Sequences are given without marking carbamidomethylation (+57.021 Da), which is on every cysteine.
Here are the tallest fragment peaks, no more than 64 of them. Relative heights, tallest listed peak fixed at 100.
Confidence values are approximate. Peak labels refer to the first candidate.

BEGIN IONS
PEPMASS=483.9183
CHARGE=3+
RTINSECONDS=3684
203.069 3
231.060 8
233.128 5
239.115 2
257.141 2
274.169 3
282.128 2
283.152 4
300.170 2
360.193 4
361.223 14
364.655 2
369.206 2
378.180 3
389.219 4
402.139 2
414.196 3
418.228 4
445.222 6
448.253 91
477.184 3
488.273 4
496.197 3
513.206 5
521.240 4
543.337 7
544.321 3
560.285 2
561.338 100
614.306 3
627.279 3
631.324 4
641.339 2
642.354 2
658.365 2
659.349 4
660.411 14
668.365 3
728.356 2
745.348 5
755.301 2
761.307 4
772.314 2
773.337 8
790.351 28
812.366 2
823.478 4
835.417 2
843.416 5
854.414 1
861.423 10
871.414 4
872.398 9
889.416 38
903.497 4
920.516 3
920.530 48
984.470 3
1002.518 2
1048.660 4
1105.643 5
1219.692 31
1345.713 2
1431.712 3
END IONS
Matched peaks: {"361.223": "y3", "448.253": "y4", "561.338": "y5", "660.411": "y6", "823.478": "y7", "920.516": "y8", "1105.643": "y10", "1219.692": "y11", "231.060": "b2", "627.279": "b6", "790.351": "b7", "889.416": "b8", "1002.518": "b9", "543.337": "y5-H2O", "903.497": "y8-NH3", "544.321": "y10-H2O++", "659.349": "y12-NH3++", "513.206": "b5-NH3", "772.314": "b7-H2O", "871.414": "b8-H2O", "872.398": "b8-NH3", "984.470": "b9-H2O", "203.069": "a2", "861.423": "a8", "300.170": "int(NGK)", "360.193": "int(PYV)", "389.219": "int(KPY)"}
Top hit: DDNGKPYVLSSVR
Estimated probability: 0.99
PTMs: none
Chemical formula: C62H100N18O22
Explained intensity: 72%
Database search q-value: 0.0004
Residues the ladder does not order: G4-K5, S11-R13

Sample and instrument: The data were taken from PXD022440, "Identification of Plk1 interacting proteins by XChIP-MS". In terms of species, the sample is from Xenopus laevis. Sample conditions: material: chromatin immunoprecipitate from sperm nuclei replicated in egg extract; extract: formaldehyde cross-linked chromatin immunoprecipitation, in-gel tryptic digest. The protease here was trypsin. Note that the instrument was TripleTOF 4600.